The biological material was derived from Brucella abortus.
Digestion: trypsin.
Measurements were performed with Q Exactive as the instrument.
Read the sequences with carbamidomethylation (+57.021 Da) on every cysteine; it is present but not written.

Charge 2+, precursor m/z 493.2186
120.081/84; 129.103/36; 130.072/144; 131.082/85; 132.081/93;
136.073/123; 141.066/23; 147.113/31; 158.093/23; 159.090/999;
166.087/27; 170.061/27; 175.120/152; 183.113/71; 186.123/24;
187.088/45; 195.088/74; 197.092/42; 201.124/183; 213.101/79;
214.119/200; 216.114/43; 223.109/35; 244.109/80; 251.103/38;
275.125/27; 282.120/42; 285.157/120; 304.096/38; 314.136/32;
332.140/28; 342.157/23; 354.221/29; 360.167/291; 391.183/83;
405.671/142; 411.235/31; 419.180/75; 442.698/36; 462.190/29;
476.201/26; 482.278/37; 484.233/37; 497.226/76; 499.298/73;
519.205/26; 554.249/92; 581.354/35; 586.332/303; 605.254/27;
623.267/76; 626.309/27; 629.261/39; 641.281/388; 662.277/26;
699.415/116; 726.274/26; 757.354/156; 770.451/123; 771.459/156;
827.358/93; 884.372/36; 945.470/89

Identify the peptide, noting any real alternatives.
TGWSGHHGF
Match probability: 0.99

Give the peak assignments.
159.090  Imm-W
641.281  y6
360.167  y3
827.358  y7
554.249  y5
131.082  a2
120.081  Imm-F
497.226  y4
623.267  y6-H2O
419.180  int SGHH
282.120  int SGH
442.698  y8²⁺
884.372  y8
223.109  y2
166.087  y1
342.157  y3-H2O
141.066  b2-H2O

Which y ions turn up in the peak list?
y1, y2, y3, y4, y5, y6, y7 and y8.

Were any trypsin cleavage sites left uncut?
No, none.